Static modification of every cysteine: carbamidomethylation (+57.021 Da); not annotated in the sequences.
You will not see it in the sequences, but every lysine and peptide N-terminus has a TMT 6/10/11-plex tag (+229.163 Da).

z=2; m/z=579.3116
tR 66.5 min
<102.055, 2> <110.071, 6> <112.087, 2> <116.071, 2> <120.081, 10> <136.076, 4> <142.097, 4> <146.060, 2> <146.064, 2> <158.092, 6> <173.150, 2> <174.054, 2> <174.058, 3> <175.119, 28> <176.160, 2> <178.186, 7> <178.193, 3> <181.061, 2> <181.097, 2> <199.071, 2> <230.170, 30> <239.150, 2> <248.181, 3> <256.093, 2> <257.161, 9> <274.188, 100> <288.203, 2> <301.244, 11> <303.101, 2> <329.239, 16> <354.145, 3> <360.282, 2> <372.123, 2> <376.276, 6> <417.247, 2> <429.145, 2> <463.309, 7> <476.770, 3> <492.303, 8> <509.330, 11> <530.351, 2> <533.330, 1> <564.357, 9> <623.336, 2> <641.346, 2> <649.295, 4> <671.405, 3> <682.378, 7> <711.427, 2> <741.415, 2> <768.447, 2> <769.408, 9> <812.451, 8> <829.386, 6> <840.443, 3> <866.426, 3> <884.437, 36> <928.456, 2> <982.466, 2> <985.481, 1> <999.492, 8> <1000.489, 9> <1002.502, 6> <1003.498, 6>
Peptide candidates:
* VYW(kyn)SDVR (0.90)
Modified residues: oxidation to kynurenine on W3; Chemical formula: C50[13C]4H81N12[15N]O15; Calculated monoisotopic mass: 1156.6080 Da; Explained intensity: 63%; Bonds covered: 6 of 6; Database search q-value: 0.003; Protein: Prolow-density lipoprotein receptor-related protein 1 (LRP1, Q07954); Protein's organism: Homo sapiens; Measured neutral mass: 1156.609 Da; Residues whose order the peaks leave open: none
Fragment assignments: 274.188 (y(2)+), 884.437 (b(5)+), 230.170 (intact tag), 175.119 (y(1)+), 329.239 (b(1)+), 301.244 (a(1)+), 769.408 (b(4)+), 257.161 (y(2)-NH3+), 492.303 (b(2)+), 682.378 (b(3)+), 158.092 (y(1)-NH3+), 829.386 (y(6)+), 649.295 (y(5)-NH3+), 136.076 (Y immonium), 866.426 (b(5)-H2O+), 354.145 (int. YW(kyn)), 741.415 (a(4)+), 112.087 (R-NH3 immonium)

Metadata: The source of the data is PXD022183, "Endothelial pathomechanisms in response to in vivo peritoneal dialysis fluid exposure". Organism(s): Homo sapiens. Peptides were generated by digestion with trypsin. Instrument: Q Exactive, HCD.